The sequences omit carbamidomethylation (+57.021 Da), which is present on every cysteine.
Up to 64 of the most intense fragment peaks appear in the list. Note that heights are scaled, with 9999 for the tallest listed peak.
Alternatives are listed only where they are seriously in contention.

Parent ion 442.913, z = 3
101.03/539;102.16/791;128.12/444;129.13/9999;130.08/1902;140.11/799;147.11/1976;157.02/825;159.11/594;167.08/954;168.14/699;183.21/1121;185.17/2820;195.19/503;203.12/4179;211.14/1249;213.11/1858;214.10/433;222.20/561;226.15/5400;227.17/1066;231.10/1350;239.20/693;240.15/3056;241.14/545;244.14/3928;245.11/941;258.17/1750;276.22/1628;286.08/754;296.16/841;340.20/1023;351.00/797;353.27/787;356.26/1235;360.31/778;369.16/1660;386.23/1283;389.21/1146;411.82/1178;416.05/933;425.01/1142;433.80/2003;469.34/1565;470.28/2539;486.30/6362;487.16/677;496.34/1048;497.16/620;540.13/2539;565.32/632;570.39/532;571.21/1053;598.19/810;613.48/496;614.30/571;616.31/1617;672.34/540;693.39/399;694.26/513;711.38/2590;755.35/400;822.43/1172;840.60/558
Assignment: TEQKEPKPLEK
Chance of being right: 0.99
Alternative assignments: -
PTMs: none
Calculated mass: 1325.7191 Da
Matched intensity: 47%
Backbone bonds with an ion: 9 of 10
Annotated peaks:
y1-H2O 129.13
y1 147.11
y3++ 195.19
a2 203.12
b2-H2O 213.11
b2 231.10
b4++ 244.14
y2-H2O 258.17
y2 276.22
y6++ 356.26
y3 389.21
b4-H2O or y4-NH3 469.34
y4 486.30
y10++ 613.48
y5 614.30
b5 616.31
y6-H2O 693.39
y6 711.38
y7-H2O 822.43
y7 840.60

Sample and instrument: Spectral libraries for DIA and PRM assays of viral proteins were also generated. Enzymatic digestion was performed using trypsin. The instrument used was Orbitrap Fusion Lumos. Expect fragment mass errors of up to 0.5 m/z.